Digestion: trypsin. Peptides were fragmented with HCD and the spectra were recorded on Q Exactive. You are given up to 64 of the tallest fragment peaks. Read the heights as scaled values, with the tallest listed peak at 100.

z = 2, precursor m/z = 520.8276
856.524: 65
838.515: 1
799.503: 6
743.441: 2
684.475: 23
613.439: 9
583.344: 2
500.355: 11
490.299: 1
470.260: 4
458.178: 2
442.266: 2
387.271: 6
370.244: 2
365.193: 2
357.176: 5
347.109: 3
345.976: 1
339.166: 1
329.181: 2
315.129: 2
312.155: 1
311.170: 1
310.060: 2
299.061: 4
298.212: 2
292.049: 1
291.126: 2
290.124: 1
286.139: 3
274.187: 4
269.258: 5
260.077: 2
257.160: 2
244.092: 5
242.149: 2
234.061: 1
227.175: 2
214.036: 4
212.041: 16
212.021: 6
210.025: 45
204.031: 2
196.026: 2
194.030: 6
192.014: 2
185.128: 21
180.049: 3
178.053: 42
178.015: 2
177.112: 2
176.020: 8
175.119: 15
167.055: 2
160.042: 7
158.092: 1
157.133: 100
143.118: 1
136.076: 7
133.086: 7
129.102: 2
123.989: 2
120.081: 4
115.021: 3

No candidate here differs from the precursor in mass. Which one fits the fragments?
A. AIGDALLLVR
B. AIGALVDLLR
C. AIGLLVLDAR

AIGDALLLVR, option A.

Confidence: confident
Identified fragments:
mz,ion
157.133,a2+
856.524,y8+
684.475,y6+
185.128,b2+
175.119,y1+
500.355,y4+
613.439,y5+
387.271,y3+
799.503,y7+
357.176,b4+
244.092,int. GDA
274.187,y2+
286.139,int. IGD
257.160,y2-NH3+
329.181,a4+
242.149,b3+
370.244,y3-NH3+
227.175,int. LL
298.212,int. ALL
838.515,y8-H2O+
158.092,y1-NH3+
339.166,b4-H2O+